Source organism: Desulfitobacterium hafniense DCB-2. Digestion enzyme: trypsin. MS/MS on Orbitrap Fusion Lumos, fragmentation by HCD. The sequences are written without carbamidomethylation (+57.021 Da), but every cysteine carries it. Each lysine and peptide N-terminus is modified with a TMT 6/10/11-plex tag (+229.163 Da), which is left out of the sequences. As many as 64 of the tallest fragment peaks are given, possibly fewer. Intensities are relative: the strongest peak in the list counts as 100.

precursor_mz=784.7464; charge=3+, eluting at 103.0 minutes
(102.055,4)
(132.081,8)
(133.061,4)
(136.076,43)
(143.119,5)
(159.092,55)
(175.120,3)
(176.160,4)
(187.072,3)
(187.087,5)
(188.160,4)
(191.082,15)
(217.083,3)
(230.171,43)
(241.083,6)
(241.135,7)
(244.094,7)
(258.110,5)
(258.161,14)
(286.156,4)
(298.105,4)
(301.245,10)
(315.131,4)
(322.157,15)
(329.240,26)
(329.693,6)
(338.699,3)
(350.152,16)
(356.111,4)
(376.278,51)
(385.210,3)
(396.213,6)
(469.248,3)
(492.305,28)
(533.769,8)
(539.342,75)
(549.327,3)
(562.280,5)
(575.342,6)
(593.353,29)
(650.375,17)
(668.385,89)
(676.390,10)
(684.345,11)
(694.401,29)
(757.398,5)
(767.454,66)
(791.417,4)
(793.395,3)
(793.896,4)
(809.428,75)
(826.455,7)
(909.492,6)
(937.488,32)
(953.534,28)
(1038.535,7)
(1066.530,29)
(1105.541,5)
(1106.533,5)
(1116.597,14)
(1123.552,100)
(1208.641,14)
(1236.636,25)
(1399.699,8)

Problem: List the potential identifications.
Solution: VYTTDQEGIYWVEYK - near certain, 99%

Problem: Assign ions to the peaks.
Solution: {"b8+": 1123.552, "y3+": 668.385, "b5+": 809.428, "y2+": 539.342, "y4+": 767.454, "Imm-W": 159.092, "y1+": 376.278, "whole tag": 230.171, "Imm-Y": 136.076, "b6+": 937.488, "b7+": 1066.530, "b3+": 593.353, "b4+": 694.401, "y5+": 953.534, "b2+": 492.305, "b1+": 329.240, "b9+": 1236.636, "y3-H2O+": 650.375, "internal YW": 350.152, "internal YW-CO": 322.157, "y6+": 1116.597, "internal WV-CO": 258.161, "a9+": 1208.641, "a1+": 301.245, "b4-H2O+": 676.390, "b10+": 1399.699, "a7+": 1038.535, "internal DQ": 244.094, "a6+": 909.492, "b3-H2O+": 575.342, "b8-NH3+": 1106.533, "internal QE": 258.110, "b8-H2O+": 1105.541, "b5-H2O+": 791.417, "internal WV": 286.156, "Imm-E": 102.055, "internal QEG": 315.131, "internal TD": 217.083, "internal EG": 187.072}

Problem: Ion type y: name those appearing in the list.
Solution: y1, y2, y3, y4, y5 and y6.

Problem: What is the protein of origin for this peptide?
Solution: Phosphoribosylaminoimidazole-succinocarboxamide synthase (purC, B8FP01), residues 15 to 29.

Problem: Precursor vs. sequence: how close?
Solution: Taking 784.7436 as the calculated m/z, the error equals +3.5 ppm.